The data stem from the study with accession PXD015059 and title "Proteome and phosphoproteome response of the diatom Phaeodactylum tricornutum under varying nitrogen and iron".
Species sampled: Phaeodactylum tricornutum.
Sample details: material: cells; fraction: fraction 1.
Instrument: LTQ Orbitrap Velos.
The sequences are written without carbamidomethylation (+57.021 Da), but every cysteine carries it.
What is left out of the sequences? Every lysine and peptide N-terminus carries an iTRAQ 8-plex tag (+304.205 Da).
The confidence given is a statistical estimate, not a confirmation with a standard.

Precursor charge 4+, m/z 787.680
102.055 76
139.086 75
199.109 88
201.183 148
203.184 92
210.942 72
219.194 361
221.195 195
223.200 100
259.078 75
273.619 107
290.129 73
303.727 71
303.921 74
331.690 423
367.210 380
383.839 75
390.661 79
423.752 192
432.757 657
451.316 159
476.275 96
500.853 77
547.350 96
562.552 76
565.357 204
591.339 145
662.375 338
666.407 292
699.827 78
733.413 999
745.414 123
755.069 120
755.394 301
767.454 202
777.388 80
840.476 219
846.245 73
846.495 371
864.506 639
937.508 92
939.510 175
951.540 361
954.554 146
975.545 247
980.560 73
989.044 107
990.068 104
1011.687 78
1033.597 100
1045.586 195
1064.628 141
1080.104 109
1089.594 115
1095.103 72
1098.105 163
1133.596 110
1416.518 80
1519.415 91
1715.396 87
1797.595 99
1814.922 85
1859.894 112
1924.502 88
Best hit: SAQAAIESAGGKCEVLSP[Oxidation]TTNK - high
Modifications: oxidation on P18
Molecular formula: C112[13C]21H227N36[15N]3O45S
Monoisotopic mass: 3146.7010 Da
Neutral mass: 3146.691 Da
Order not shown by the fragments: S1-Q3, S8-A9, G10-K12, C13-P18
Labelled peaks:
733.413  b(5)
846.495  b(6)
662.375  b(4)
666.407  y(3)
975.545  b(7)
840.476  b(12)++
565.357  y(2)
767.454  y(4)
451.316  y(1)
591.339  b(3)
1133.596  b(9)
547.350  y(2)-H2O
102.055  imm. E